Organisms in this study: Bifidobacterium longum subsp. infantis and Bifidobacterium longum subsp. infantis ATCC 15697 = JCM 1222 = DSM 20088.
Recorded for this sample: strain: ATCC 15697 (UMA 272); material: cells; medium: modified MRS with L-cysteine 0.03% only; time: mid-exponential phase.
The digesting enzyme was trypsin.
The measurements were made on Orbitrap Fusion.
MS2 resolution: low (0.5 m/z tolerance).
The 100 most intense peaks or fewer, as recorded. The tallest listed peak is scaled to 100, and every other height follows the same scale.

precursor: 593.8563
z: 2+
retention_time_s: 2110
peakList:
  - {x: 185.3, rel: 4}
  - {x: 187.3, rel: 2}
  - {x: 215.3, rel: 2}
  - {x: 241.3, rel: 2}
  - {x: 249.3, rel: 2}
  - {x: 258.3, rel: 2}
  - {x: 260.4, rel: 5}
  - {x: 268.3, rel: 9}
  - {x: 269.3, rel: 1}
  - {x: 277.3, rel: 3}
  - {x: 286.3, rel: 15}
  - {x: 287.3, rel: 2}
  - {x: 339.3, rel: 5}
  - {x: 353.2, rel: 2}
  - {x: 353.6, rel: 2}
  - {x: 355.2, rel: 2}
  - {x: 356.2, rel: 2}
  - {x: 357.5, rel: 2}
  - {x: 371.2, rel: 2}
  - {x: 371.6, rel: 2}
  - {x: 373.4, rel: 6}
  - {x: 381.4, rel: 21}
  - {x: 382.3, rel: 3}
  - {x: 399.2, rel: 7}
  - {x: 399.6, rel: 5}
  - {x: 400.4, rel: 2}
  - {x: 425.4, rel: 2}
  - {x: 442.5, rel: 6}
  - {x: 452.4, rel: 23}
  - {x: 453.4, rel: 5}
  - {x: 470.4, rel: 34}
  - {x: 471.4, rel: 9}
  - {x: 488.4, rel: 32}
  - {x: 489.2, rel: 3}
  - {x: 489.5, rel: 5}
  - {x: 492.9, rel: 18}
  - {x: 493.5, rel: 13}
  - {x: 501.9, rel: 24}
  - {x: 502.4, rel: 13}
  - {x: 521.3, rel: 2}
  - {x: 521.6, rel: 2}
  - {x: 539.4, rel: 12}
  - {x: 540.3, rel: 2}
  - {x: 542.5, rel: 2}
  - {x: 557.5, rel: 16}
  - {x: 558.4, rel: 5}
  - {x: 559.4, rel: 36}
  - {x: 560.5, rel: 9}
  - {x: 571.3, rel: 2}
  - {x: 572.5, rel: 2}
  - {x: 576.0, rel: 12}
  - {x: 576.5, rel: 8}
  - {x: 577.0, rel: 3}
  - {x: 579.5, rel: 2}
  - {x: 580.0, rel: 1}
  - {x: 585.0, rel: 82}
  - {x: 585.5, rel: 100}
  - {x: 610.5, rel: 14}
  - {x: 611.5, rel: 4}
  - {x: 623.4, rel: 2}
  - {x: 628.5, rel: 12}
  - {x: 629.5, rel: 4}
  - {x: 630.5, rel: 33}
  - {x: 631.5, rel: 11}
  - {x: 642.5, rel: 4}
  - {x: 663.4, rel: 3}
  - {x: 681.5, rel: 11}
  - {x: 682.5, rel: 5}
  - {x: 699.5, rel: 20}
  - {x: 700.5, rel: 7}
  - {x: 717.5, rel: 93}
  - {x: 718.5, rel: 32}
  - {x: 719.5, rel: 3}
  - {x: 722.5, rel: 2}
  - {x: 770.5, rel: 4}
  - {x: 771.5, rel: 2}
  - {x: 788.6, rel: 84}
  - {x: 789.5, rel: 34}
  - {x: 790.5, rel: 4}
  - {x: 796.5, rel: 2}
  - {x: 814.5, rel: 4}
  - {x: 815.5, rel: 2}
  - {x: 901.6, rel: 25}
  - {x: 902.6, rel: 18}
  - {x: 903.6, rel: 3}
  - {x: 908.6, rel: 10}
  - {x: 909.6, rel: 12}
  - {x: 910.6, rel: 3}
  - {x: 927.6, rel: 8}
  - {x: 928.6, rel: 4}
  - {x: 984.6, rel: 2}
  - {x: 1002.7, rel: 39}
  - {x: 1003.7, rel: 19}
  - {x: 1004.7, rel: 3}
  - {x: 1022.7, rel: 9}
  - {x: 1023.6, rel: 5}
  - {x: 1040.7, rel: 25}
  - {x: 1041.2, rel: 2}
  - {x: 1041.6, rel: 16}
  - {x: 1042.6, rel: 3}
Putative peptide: ALTLASAADLLK 99%
Modifications: none | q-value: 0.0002 | From protein: UDP-N-acetylmuramyl-tripeptide synthetase (murE, Q8G4M3) | Taxon: Bifidobacterium longum | Neutral mass: 1185.698 Da
Peak identities: 185.3: b2, 258.3: a3, 260.4: y2, 268.3: b3-18, 286.3: b3, 373.4: y3, 381.4: b4-18, 452.4: b5-18, 470.4: b5, 488.4: y4, 492.9: y10-18^2, 501.9: y10^2, 539.4: b6-18, 540.3: b6-18 13C, 557.5: b6, 559.4: y5, 560.5: y5 13C, 585.0: prec-18^2, 610.5: b7-18, 611.5: b7-18 13C, 628.5: b7, 629.5: b7 13C, 630.5: y6, 631.5: y6 13C, 681.5: b8-18, 682.5: b8-18 13C, 699.5: b8, 717.5: y7, 718.5: y7 13C, 770.5: y8-18, 788.6: y8, 789.5: y8 13C, 814.5: b9, 815.5: b9 13C, 901.6: y9, 902.6: y9 13C, 909.6: b10-18, 910.6: b10-18 13C, 927.6: b10, 928.6: b10 13C, 984.6: y10-18, 1002.7: y10, 1003.7: y10 13C, 1022.7: b11-18, 1023.6: b11-18 13C, 1040.7: b11